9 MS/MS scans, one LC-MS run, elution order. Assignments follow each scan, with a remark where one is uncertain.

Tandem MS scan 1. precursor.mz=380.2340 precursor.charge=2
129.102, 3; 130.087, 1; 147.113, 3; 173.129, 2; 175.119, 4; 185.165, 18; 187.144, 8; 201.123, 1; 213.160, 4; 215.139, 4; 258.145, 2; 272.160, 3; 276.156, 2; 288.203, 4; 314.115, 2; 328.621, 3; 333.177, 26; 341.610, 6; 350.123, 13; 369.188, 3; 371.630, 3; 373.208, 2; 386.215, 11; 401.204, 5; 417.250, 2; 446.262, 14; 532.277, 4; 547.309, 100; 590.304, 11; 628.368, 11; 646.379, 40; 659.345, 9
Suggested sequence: LVTLGEK, 0.99
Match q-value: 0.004
Protein's organism: Homo sapiens
Peak identities: 547.309 = y5; 646.379 = y6; 333.177 = y3; 185.165 = a2; 446.262 = y4; 628.368 = y6-H2O; 187.144 = int TL-CO; 401.204 = int TLGE; 213.160 = b2; 215.139 = int TL; 147.113 = y1; 272.160 = int TLG; 129.102 = y1-H2O; 258.145 = y2-H2O; 276.156 = y2; 173.129 = int VT-CO; 201.123 = int VT; 130.087 = y1-NH3

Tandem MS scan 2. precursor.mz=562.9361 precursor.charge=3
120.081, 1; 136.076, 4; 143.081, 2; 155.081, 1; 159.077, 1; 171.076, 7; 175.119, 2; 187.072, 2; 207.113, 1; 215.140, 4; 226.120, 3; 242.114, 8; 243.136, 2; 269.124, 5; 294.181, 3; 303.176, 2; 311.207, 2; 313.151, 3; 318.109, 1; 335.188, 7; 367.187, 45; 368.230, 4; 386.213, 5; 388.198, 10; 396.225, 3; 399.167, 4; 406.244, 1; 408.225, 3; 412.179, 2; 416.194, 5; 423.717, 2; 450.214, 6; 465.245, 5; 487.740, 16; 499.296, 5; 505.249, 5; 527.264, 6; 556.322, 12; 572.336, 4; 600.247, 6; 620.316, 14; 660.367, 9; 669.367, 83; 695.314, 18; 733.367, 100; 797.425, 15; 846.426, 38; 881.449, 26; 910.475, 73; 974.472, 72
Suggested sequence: GEMGPAGIP[Oxidation]GAP[Oxidation]GLM[Oxidation]GAR, 0.70
Peak identities: 733.367 = y7; 669.367 = y7-CH4SO; 910.475 = y10-CH4SO; 974.472 = y10; 367.187 = y7++; 695.314 = b8-H2O; 487.740 = y10++; 797.425 = y9-CH4SO; 620.316 = y6; 556.322 = y6-CH4SO; 242.114 = int P[Oxidation]GA; 335.188 = y7-CH4SO++; 171.076 = int P[Oxidation]G; 450.214 = y4; 600.247 = b7; 386.213 = y4-CH4SO; 499.296 = y5-CH4SO; 226.120 = int GPA; 175.119 = y1; 303.176 = y3; 187.072 = b2; 143.081 = int P[Oxidation]G-CO; 159.077 = a2; 318.109 = b3; 155.081 = int GP

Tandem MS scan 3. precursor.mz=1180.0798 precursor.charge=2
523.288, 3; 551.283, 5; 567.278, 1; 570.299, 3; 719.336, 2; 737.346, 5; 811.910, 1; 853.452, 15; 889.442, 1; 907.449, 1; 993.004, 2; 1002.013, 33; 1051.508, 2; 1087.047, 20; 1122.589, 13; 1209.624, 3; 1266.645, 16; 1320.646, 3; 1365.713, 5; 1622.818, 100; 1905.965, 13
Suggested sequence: GEP[Oxidation]GPP[Oxidation]GLP[Oxidation]GSVGSP[Oxidation]GVP[Oxidation]GIGPP[Oxidation]GAR, 0.35
Peak identities: 1622.818 = y18; 1002.013 = y22++; 1087.047 = y24++; 1266.645 = y14; 853.452 = y9; 1122.589 = y12; 1905.965 = y21; 551.283 = int P[Oxidation]GPP[Oxidation]GL; 1365.713 = y15; 737.346 = b8; 1209.624 = y13; 570.299 = y6; 719.336 = b8-H2O; 993.004 = y22-H2O++; 811.910 = y18++

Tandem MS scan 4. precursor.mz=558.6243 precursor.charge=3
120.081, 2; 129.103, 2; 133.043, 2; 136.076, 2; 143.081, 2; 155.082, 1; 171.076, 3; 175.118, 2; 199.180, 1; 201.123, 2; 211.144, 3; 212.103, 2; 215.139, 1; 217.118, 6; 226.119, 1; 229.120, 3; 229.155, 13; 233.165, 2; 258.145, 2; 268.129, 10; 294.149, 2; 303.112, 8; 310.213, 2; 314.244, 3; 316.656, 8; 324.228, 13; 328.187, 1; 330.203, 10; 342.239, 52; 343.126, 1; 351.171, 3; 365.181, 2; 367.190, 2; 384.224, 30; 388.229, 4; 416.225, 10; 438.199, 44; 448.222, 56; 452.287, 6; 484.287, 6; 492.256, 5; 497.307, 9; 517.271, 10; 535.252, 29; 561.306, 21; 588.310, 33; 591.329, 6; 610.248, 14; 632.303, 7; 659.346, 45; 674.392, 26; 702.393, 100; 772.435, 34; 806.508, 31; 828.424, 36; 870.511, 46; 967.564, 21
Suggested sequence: GDP[Oxidation]GPP[Oxidation]GPPPVILPGM[Oxidation]K, 0.65; GDP[Oxidation]GPP[Oxidation]GPPPVILP[Oxidation]GMK, 0.05
Peak identities for the leading candidate: 448.222 = y4; 870.511 = y8; 438.199 = int P[Oxidation]GPP[Oxidation]G; 384.224 = y4-CH4SO; 535.252 = int P[Oxidation]GPP[Oxidation]GP; 674.392 = y6; 967.564 = y9; 561.306 = y5; 610.248 = b7; 324.228 = int ILP; 268.129 = int P[Oxidation]GP; 497.307 = y5-CH4SO; 452.287 = y9-CH4SO++; 484.287 = y9++; 351.171 = y3; 310.213 = int PVI; 365.181 = int PP[Oxidation]GP; 129.103 = y1-H2O; 294.149 = y2; 343.126 = b4

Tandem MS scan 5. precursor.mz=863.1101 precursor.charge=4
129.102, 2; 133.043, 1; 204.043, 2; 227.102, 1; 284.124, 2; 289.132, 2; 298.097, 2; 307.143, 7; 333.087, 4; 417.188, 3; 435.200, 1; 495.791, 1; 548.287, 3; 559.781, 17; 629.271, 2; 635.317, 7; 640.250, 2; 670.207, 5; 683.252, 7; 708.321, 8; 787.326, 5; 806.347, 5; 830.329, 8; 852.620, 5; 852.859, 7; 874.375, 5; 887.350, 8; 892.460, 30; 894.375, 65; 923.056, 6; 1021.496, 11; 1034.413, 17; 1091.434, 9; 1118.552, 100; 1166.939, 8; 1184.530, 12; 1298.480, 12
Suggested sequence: [Carbamyl]-C[Carbamidomethyl]EVNHFGFGPEGC[Carbamidomethyl]KPC[Carbamidomethyl]DC[Carbamidomethyl]HPEGSLSLQC[Carbamidomethyl]K, 0.90
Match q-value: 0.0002
Protein's organism: Homo sapiens
Peak identities: 1118.552 = y10; 894.375 = y15++; 892.460 = y8; 1034.413 = b8; 559.781 = y10++; 1021.496 = y9; 1091.434 = b9; 708.321 = y12++; 887.350 = b7; 830.329 = b6; 307.143 = y2; 635.317 = y5; 683.252 = b5; 923.056 = y24+++; 670.207 = int PC[Carbamidomethyl]DC[Carbamidomethyl]H; 333.087 = b2; 417.188 = y3-H2O; 548.287 = y4; 289.132 = y2-H2O; 204.043 = b1; 284.124 = int GPE; 298.097 = int C[Carbamidomethyl]H; 129.102 = y1-H2O; 133.043 = Imm-C(cam); 227.102 = int PE; 435.200 = y3

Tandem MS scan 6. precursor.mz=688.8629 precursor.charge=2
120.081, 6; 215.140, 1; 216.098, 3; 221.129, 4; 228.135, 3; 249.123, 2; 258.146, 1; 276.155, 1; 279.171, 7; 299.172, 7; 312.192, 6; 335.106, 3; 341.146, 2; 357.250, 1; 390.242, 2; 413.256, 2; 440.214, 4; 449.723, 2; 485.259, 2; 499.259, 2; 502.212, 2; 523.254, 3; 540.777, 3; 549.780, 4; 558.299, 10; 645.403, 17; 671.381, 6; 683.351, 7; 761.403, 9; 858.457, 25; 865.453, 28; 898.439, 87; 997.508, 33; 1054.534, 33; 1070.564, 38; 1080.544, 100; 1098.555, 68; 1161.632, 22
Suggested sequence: SQSVRPGADVTFI, 0.75
Peak identities: 1080.544 = b11-H2O; 898.439 = b9; 1098.555 = b11; 1070.564 = a11; 997.508 = b10; 1161.632 = y11; 558.299 = b5; 279.171 = y2; 120.081 = Imm-F; 549.780 = b11++; 440.214 = int PGADV; 221.129 = int TF-CO; 540.777 = b11-H2O++; 216.098 = b2; 249.123 = int TF; 499.259 = b10++; 341.146 = int PGAD; 449.723 = b9++

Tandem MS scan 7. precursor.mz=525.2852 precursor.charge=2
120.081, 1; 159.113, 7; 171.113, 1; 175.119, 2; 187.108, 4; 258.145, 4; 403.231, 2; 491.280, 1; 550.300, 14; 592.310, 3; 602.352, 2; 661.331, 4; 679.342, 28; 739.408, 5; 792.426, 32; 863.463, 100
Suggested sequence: SVALEFLDR, 0.99
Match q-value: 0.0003
Peak identities: 863.463 = y7; 792.426 = y6; 679.342 = y5; 550.300 = y4; 159.113 = a2; 661.331 = y5-H2O; 187.108 = b2; 258.145 = b3; 403.231 = y3; 175.119 = y1; 120.081 = Imm-F; 171.113 = int VA

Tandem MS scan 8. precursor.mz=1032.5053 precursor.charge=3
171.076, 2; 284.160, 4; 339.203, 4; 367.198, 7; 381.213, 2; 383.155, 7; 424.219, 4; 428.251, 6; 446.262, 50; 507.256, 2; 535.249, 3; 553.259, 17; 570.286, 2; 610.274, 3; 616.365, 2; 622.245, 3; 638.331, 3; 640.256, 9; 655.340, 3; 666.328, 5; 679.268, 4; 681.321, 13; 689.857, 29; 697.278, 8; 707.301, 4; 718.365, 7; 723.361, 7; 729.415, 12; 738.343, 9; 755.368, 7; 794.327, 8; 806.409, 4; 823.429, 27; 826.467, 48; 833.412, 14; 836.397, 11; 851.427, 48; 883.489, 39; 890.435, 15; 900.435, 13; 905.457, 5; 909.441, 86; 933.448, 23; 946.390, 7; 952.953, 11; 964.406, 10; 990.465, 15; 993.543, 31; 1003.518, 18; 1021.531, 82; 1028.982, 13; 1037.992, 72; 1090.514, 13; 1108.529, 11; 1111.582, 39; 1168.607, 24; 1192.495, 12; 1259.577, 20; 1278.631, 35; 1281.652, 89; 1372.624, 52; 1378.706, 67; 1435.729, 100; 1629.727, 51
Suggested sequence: GIP[Oxidation]GPVGEQGLP[Oxidation]GSP[Oxidation]GPDGPP[Oxidation]GPMGP[Oxidation]P[Oxidation]GLP[Oxidation]GLK, 0.40
Peak identities: 1435.729 = y15; 1281.652 = y13; 909.441 = y19++; 1021.531 = b11; 1037.992 = y22++; 1378.706 = y14; 826.467 = y8; 851.427 = b9; 883.489 = y9; 1111.582 = y11; 1278.631 = b14; 993.543 = a11; 689.857 = y14++; 823.429 = a9; 1168.607 = y12; 1003.518 = b11-H2O; 553.259 = int P[Oxidation]GPVGE; 890.435 = b10-H2O; 833.412 = b9-H2O; 1028.982 = y22-H2O++; 900.435 = y19-H2O++; 952.953 = y20++; 718.365 = y15++; 383.155 = int P[Oxidation]GPD; 723.361 = b8; 367.198 = int P[Oxidation]GPV; 284.160 = b3; 424.219 = int P[Oxidation]GPVG; 171.076 = int P[Oxidation]G; 381.213 = int IP[Oxidation]GP

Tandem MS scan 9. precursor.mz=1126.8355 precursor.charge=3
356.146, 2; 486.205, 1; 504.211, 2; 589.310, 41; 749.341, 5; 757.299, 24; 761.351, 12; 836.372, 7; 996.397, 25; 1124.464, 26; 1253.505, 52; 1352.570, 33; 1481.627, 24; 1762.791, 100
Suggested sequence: SGISMDVAVPEETGQDPALEVEQC[Carbamidomethyl]SC[Carbamidomethyl]PPGYR, 0.90
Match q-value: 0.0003
Protein's organism: Homo sapiens
Peak identities: 1762.791 = y15; 1253.505 = y10; 589.310 = y5; 1352.570 = y11; 1124.464 = y9; 996.397 = y8; 1481.627 = y12; 761.351 = b8; 836.372 = y7; 749.341 = y6; 356.146 = int PEE

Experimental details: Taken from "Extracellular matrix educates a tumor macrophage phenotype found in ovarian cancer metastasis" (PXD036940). The sample was obtained from Homo sapiens. Recorded for this sample: clinical group: ovarian cancer metastasis; extract: ECM enrichment, urea solubilization, trypsin digest. Cleaved with trypsin. Instrument for these spectra: Q Exactive.